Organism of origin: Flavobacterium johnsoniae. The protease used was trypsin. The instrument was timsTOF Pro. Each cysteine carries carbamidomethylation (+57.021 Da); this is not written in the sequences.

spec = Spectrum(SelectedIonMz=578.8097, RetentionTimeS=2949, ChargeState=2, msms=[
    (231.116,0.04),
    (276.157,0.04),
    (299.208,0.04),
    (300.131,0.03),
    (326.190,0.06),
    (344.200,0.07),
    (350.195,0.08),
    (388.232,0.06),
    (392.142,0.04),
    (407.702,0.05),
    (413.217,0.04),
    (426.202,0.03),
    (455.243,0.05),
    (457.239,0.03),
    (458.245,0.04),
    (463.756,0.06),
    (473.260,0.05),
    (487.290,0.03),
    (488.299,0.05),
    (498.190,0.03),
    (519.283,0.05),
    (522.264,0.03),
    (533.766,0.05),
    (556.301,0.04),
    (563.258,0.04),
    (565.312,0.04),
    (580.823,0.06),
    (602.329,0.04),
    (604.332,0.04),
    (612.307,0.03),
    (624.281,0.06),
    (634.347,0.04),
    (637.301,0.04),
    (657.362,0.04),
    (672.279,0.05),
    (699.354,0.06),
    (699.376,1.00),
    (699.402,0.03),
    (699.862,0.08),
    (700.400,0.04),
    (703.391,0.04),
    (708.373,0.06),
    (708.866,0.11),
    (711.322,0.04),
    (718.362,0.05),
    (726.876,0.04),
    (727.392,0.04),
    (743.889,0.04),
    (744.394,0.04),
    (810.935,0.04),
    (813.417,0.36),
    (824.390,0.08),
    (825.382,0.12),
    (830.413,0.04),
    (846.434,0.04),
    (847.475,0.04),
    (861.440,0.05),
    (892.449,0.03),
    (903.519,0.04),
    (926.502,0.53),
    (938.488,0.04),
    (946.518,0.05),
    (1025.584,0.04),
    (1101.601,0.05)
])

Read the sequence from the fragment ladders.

Since the precursor at m/z 578.8097 has charge 2+, its neutral mass is 1155.605 Da.

y ions in order from the C-terminus, measured from water plus a proton (19.018):
y? 388.232: +369.214 = residues not identified by this step
y? 487.290: +99.058 = V
y? 602.329: +115.039 = D
y? 699.376: +97.047 = P
y? 813.417: +114.041 = N
y? 926.502: +113.085 = L/I
y? 1025.584: +99.082 = V
Spacing between the final y ion and MH+: 131.03 = M

The b series goes from the N-terminus, and its starting value is a proton (1.007):
b2 231.116: +230.109 = a mass that would fit E + T, or M + V
b3 344.200: +113.084 = L/I
b4 458.245: +114.045 = N

Partial sequence: MVLNPDV[gap 369.214]. Any L could be I.

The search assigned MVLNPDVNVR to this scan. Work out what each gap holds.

The gap of 369.214 is NVR, calculated 369.212.
Total: 1155.607 Da calculated, 1155.605 Da from the precursor.

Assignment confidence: confident, 99%
Peak assignments: 699.376 y6, 926.502 y8, 813.417 y7, 350.195 y6^2+, 344.200 b3, 326.190 b3-H2O, 463.756 y8^2+, 388.232 y3, 455.243 y8-NH3^2+, 458.245 b4, 602.329 y5, 1025.584 y9, 231.116 b2, 487.290 y4